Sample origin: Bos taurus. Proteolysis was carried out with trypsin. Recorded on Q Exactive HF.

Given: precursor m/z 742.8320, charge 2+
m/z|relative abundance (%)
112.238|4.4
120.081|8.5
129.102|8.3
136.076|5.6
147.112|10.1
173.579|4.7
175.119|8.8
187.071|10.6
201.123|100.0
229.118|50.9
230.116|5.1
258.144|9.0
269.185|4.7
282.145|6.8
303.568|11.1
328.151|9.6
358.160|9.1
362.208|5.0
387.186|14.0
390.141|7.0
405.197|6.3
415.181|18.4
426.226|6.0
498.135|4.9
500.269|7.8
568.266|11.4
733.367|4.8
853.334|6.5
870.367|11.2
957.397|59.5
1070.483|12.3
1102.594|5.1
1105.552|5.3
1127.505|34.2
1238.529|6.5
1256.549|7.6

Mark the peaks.
y1+ +K 147.112
y3+ +EE 405.197
y4+ +Y 568.266
y6+ +QC[Propionamide] 870.367
y7+ +S 957.397
y8+ +L 1070.483
y9+ +G 1127.505
y10+ +E 1256.549
b2+ +DL 229.118
b3+ +E 358.160
b4+ +G 415.181
y1-H2O+ 129.102
y2-H2O+ 258.144
y3-H2O+ 387.186
y6-NH3+ 853.334
y10-H2O+ 1238.529
a2+ 201.123
internal EG 187.071
internal SQC[Propionamide] 390.141
imm(Y) 136.076

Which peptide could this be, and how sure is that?
- DLEGLSQC[Propionamide]YEEK, 0.99

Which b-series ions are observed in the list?
b2, b3 and b4.

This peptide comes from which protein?
Myosin-9 (MYH9, F1MQ37), residues 1393 to 1404 (shared; other genes: 1).

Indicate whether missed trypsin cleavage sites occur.
None were missed.